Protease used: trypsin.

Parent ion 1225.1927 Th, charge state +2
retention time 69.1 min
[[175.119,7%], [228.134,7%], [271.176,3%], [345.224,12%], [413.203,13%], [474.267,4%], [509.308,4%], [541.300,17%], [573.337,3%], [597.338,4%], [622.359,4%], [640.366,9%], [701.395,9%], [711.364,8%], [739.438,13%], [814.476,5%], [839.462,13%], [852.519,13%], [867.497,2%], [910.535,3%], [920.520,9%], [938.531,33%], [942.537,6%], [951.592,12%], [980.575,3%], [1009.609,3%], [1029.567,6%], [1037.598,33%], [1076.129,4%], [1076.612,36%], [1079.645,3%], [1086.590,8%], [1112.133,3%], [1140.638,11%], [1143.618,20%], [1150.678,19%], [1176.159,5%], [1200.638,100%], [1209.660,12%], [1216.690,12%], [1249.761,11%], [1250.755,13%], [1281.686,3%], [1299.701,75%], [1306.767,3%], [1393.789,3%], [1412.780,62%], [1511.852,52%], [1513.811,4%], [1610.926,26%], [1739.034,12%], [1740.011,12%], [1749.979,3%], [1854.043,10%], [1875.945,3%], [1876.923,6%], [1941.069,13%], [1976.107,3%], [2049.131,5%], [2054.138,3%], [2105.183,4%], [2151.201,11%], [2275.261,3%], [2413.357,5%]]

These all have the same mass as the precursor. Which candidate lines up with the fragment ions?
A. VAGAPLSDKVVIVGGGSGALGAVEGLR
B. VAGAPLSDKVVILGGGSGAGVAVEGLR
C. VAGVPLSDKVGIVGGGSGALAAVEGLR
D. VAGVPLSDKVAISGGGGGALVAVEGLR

Pick A, VAGAPLSDKVVIVGGGSGALGAVEGLR. Number of matched b and y ions: 31 for A, 24 for B, 9 for C and 13 for D.

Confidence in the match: almost certain
Matched peaks: 175.119 y1 | 228.134 b3 | 271.176 y2-NH3 | 345.224 y3 | 413.203 int. PLSD | 474.267 y4 | 509.308 b6 | 541.300 int. PLSDK | 573.337 y5 | 640.366 int. PLSDKV | 701.395 y7 | 711.364 b8 | 814.476 y8 | 839.462 b9 | 867.497 y9-H2O | 910.535 a10 | 920.520 b10-H2O | 938.531 b10 | 942.537 y10 | 1009.609 a11 | 1029.567 y11 | 1037.598 b11 | 1086.590 y12 | 1143.618 y13 | 1150.678 b12 | 1200.638 y14 | 1216.690 precursor-NH3++ | 1249.761 b13 | 1250.755 b13 iso1 | 1281.686 y15-H2O | 1299.701 y15 | 1306.767 b14 | 1412.780 y16 | 1511.852 y17 | 1610.926 y18 | 1739.034 y19 | 1854.043 y20 | 1941.069 y21 | 1976.107 b23 | 2054.138 y22 | 2151.201 y23 | 2275.261 b26